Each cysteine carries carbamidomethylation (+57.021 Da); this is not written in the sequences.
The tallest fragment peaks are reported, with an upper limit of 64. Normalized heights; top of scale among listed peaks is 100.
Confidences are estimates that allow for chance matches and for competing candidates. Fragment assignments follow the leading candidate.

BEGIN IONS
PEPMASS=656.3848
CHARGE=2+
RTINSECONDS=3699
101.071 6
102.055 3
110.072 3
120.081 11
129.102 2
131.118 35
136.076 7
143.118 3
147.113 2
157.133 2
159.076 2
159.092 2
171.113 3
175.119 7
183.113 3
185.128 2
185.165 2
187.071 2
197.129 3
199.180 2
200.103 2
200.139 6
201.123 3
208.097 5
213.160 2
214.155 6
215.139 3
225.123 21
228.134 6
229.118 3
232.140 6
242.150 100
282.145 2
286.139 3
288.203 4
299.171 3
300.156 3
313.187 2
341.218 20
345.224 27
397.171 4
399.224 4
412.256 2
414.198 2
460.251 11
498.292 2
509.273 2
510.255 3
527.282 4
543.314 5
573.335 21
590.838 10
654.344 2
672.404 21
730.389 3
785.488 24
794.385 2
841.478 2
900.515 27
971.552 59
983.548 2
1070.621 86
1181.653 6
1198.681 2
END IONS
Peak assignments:
175.119 → y1
232.140 → y2
345.224 → y3
460.251 → y4
573.335 → y5
672.404 → y6
785.488 → y7
900.515 → y8
971.552 → y9
1070.621 → y10
1198.681 → y11
242.150 → b2
341.218 → b3
412.256 → b4
527.282 → b5
1181.653 → y11-NH3
590.838 → y11-H2O^2+
225.123 → b2-NH3
509.273 → b5-H2O
510.255 → b5-NH3
214.155 → a2
143.118 → int VA-CO
159.076 → int AD-CO
171.113 → int VA
185.165 → int LV-CO
187.071 → int AD
200.139 → int QV-CO
201.123 → int DL-CO
213.160 → int LV
228.134 → int QV
229.118 → int DL
286.139 → int VAD
299.171 → int QVA
300.156 → int ADL
399.224 → int VADL
414.198 → int QVAD
101.071 → immonium Q
Possible peptides:
* IQVADLVLDLGR (high)
Modifications: none
Elemental formula: C58H102N16O18
Calculated mass: 1310.7558 Da
Matched intensity: 82%
From protein: Response regulator (copR, Q0JZ56)
Measured neutral mass: 1310.755 Da

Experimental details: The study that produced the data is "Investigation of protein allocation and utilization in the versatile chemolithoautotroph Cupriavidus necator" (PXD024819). Species: Cupriavidus necator H16. The sample: strain: H16 (DSM 428); genome: GCA_000009285.2; material: whole cells; setting: chemostat steady state; medium: minimal medium, ammonium limitation (fructose carbon source); dilution rate: 0.20 per hour. Digestion was done with trypsin. Instrument: Q Exactive HF (fragmentation by HCD).